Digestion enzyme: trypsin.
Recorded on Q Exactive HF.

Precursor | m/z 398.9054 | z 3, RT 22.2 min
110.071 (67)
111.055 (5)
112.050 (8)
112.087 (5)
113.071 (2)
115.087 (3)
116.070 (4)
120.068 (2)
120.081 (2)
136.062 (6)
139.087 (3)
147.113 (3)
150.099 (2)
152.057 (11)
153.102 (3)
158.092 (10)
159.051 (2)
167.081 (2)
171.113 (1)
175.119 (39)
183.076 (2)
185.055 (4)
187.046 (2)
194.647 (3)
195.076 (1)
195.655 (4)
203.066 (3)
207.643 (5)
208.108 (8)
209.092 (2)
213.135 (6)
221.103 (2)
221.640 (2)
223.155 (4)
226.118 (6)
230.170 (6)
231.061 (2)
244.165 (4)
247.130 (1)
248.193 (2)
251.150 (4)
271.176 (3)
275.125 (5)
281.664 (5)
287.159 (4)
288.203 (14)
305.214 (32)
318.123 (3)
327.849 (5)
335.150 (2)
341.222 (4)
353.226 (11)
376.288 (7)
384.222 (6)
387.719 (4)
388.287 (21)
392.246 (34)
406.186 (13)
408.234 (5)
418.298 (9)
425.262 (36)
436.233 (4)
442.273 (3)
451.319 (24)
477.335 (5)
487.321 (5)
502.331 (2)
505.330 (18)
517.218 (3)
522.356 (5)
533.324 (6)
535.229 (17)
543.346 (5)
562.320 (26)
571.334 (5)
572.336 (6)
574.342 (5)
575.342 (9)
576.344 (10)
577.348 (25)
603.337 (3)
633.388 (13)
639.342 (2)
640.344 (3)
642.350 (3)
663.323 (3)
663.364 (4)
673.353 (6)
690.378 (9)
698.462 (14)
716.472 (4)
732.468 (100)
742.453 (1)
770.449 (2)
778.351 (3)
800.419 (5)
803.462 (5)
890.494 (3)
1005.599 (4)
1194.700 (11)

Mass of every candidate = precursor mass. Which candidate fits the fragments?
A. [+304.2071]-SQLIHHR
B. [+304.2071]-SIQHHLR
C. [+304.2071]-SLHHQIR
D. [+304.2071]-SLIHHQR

B.

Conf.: 99%
Assigned peaks: imm. H (110.071) | imm. R-NH3 (112.087) | y1-NH3 (158.092) | y1 (175.119) | y3^2+ (213.135) | y2-NH3 (271.176) | y4^2+ (281.664) | y2 (288.203) | cleaved tag (305.214) | b1 (392.246) | y3-NH3 (408.234) | y3 (425.262) | a2 (477.335) | b2-H2O (487.321) | b2 (505.330) | y4 (562.320) | b3 (633.388) | y5-NH3 (673.353) | y5 (690.378) | a4 (742.453) | b4 (770.449) | y6 (803.462) | parent (1194.700)